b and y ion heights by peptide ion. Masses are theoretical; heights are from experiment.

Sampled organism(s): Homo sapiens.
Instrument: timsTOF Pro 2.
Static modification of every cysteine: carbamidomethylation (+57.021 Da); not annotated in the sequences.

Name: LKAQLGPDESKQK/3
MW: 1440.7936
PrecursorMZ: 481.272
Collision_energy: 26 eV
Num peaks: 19
221.145 39 b4++
242.186 47 b2+
275.171 14 y2+
412.237 51 b8++
416.214 59 y7++
441.282 42 b4+
444.725 58 y8++
490.298 40 y4+
501.267 55 y9++
565.296 30 y10++
600.815 100 y11++
611.388 17 b6+
619.341 8 y5+
664.862 44 y12++
734.368 29 y6+
823.467 19 b8+
831.421 27 y7+
888.442 37 y8+
1001.526 23 y9+

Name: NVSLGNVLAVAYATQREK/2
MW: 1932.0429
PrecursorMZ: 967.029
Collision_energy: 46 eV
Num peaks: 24
301.151 20 b3+
432.257 35 y3+
471.256 30 b5+
560.315 24 y4+
585.299 37 b6+
661.363 20 y5+
684.367 42 b7+
732.400 27 y6+
797.452 40 b8+
868.489 47 b9+
895.463 44 y7+
966.500 100 y8+
967.557 81 b10+
1038.594 4 b11+
1065.569 43 y9+
1136.606 25 y10+
1201.658 14 b12+
1249.690 20 y11+
1272.695 8 b13+
1348.758 17 y12+
1462.801 27 y13+
1519.823 19 y14+
1632.907 30 y15+
1657.902 15 b16+

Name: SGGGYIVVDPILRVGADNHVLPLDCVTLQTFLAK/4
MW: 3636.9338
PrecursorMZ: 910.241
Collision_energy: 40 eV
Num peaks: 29
259.104 59 b4+
331.234 55 y3+
422.167 72 b5+
478.302 54 y4+
510.808 100 y9++
535.251 66 b6+
579.350 79 y5+
634.320 68 b7+
648.337 35 y11++
707.409 54 y6+
753.405 45 y13++
809.947 32 y14++
820.493 76 y7+
848.415 57 b9+
892.471 93 b18++
921.540 61 y8+
985.032 57 y17++
1020.609 57 y9+
1042.546 28 y18++
1058.552 39 b11+
1067.076 92 b21++
1078.064 93 y19++
1172.145 51 b23++
1180.639 56 y10+
1229.658 52 b24++
1359.208 49 b26++
1502.818 35 y27++
1505.803 54 y13+
1552.352 37 y28++